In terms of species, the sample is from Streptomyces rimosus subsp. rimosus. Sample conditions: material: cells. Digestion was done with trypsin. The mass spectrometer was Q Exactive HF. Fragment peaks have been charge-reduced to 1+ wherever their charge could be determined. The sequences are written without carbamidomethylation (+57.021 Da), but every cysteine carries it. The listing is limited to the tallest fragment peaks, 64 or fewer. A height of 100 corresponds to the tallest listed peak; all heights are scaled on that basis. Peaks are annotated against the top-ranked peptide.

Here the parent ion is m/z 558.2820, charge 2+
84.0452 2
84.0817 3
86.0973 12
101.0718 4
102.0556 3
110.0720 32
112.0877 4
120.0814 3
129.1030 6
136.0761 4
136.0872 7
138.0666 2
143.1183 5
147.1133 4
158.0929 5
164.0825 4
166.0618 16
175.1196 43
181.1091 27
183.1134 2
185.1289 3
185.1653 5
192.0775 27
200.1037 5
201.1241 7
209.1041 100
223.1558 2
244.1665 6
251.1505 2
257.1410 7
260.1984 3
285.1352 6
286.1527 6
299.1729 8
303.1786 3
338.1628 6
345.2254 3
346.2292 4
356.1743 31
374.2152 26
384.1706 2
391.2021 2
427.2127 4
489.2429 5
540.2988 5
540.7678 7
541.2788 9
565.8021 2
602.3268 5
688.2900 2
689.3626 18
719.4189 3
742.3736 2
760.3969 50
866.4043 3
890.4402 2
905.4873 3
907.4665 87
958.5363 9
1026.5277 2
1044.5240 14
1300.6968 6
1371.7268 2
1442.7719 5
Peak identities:
175.12 y1 +R
303.18 y2 +Q
374.22 y3 +A
489.24 y4 +D
602.33 y5 +L
689.36 y6 +S
760.40 y7 +A
907.47 y8 +F
1044.52 y9 +H
209.10 b2 +AH
356.17 b3 +F
427.21 b4 +A
158.09 y1-NH3
286.15 y2-NH3
890.44 y8-NH3
338.16 b3-H2O
181.11 a2
183.11 internal-SL-H2O
200.10 internal-AQ
201.12 internal-SL
257.14 internal-HF-CO
285.14 internal-HF
84.05 imm(Q-NH3)
86.10 imm(L/I)
101.07 imm(Q)
110.07 imm(H)
112.09 imm(R-NH3)
120.08 imm(F)
Shortlist:
1. AHFASLDAQR [very strong]
Calculated monoisotopic mass: 1114.5520 Da | Mass error: -2.2 ppm | Share of listed intensity explained: 74% | Bonds covered: 9 of 9 | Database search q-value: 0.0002 | Stretches of unproven order: none